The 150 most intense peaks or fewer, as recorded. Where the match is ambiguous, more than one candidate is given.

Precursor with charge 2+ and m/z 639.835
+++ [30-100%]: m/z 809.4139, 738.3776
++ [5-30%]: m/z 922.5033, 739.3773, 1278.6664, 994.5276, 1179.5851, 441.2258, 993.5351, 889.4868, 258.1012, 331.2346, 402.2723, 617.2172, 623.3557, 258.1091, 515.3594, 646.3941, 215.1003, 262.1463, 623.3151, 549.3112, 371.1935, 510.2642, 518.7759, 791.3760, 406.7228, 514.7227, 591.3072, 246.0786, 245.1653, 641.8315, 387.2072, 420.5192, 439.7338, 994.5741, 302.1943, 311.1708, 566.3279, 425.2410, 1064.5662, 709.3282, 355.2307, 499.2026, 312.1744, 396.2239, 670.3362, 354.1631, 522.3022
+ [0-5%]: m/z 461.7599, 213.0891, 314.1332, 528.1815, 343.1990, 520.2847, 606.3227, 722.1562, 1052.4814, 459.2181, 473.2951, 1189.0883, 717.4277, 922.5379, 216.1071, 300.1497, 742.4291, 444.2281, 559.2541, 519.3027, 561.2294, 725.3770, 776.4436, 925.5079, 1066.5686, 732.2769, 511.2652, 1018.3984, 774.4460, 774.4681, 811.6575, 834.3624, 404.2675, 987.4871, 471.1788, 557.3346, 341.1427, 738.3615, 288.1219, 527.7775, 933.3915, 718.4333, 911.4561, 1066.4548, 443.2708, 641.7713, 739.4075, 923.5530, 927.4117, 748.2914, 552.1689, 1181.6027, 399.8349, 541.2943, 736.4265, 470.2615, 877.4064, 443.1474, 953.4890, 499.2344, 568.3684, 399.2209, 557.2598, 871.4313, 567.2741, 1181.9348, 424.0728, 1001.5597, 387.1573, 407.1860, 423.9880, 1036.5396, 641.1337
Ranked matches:
1. VN(deam)AALADLTFSR: confident
Modifications: deamidation on N2
Chemical formula: C56H91N15O19
Monoisotopic mass: 1277.6616 Da
Cleavages seen: 9 of 11
From protein: Large ribosomal subunit protein uL22 (rplV, Q57CR3)
Species: Brucella abortus
Observed mass: 1277.655 Da
Residues the ladder does not order: T9-F10, S11-R12
Fragment assignments:
  262.15 y2
  510.26 y4
  623.36 y5
  738.38 y6
  809.41 y7
  922.50 y8
  461.76 y8++
  993.54 y9
  1064.57 y10
  1179.59 y11
  215.10 b2
  470.26 b5
  541.29 b6
  606.32 y5-NH3
  1278.67 prec
  258.11 internal N(deam)AA
  371.19 internal N(deam)AAL
  511.27 y4 isotope
  739.38 y6 isotope

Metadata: Species sampled: Brucella abortus. Conditions of this sample: material: cell lysate; extract: Strep-tag affinity pull-down of MpcA (MagStrep XT beads). Enzyme used for proteolysis: trypsin. Spectra from timsTOF Pro.